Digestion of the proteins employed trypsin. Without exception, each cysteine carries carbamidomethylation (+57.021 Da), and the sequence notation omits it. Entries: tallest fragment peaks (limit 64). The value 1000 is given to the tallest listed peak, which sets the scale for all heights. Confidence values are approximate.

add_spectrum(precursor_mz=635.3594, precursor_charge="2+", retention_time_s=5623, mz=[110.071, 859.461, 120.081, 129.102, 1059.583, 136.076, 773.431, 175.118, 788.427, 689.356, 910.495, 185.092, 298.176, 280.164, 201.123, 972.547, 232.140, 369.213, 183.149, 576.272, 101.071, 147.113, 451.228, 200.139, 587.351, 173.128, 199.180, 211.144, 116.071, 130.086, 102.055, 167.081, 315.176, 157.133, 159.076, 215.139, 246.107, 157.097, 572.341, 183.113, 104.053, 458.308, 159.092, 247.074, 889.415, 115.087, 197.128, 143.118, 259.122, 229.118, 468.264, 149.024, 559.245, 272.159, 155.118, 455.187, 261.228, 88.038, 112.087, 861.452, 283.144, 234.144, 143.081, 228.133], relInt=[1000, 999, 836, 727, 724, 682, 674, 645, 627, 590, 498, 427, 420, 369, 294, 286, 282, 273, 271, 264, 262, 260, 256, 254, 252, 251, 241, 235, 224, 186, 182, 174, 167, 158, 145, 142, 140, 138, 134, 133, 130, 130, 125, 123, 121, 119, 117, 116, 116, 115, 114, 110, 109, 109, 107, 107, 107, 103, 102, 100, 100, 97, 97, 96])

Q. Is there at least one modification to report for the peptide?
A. No reportable modification.

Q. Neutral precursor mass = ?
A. 1268.704 Da, from (m/z − 1.00728) × 2.

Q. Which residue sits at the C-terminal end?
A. Arginine, i.e. R.

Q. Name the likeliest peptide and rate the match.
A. LPSIAVINTEGR 0.99

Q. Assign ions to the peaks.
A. 102.055 = immonium E, 112.087 = immonium R-NH3, 175.118 = y1, 183.149 = a2, 211.144 = b2, 232.140 = y2, 272.159 = int(SIA), 280.164 = b3-H2O, 298.176 = b3, 369.213 = int(PSIA), 559.245 = y5-NH3, 576.272 = y5, 689.356 = y6, 788.427 = y7, 859.461 = y8, 972.547 = y9, 1059.583 = y10
Likely co-fragmented peptide: TGSLHWELLGR [z=2] - 159.076 = b2, 246.107 = b3, 458.308 = y4, 587.351 = y5, 773.431 = y6